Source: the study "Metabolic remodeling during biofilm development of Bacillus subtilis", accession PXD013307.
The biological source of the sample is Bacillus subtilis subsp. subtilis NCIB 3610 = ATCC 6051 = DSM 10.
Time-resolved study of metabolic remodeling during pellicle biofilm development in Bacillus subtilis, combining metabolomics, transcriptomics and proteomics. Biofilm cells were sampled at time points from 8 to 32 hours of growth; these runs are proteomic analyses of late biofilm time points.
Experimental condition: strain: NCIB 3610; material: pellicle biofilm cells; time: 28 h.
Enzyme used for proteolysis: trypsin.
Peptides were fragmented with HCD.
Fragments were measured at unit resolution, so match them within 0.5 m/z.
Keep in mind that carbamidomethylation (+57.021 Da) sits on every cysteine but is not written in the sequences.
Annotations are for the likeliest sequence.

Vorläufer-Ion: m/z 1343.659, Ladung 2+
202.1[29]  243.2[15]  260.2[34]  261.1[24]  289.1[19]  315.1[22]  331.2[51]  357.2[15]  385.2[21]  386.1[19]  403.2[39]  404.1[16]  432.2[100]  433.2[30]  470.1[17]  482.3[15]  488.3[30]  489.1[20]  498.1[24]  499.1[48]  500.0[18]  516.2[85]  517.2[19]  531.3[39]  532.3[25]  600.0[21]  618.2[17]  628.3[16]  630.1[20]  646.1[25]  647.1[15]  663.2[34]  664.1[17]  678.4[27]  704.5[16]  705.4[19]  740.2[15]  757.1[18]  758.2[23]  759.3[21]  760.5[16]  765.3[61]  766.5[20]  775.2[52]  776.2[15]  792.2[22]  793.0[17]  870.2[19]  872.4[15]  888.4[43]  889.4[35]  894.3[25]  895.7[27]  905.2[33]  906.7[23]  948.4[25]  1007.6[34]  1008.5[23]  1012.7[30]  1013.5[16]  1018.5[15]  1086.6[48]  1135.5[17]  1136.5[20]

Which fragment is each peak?
mz,ion
260.2,y2
331.2,y3
432.2,y4
531.3,y5
678.4,y6
765.3,y7
894.3,y8
1007.6,y9
1135.5,y10
1012.7,y17^2+
202.1,b2
289.1,b3
403.2,b4
516.2,b5
663.2,b6
792.2,b7
905.2,b8
243.2,y2-17
385.2,b4-18
498.1,b5-18
499.1,b5-17
646.1,b6-17
775.2,b7-17
888.4,b8-17
488.3,a5
433.2,y4 isotope
500.0,b5-17 isotope
517.2,b5 isotope
664.1,b6 isotope
766.5,y7 isotope
776.2,b7-17 isotope
1008.5,y9 isotope

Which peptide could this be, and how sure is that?
SNSNLFEINCNEEKLESFVTALK [high]

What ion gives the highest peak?
Peak m/z 432.2 -> y4: the last 4 residues (TALK), charge 1+.

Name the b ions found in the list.
b2, b3, b4, b5, b6, b7 and b8.

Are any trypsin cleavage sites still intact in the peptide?
1 in total, after K14.

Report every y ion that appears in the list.
y2, y3, y4, y5, y6, y7, y8, y9, y10 and y17.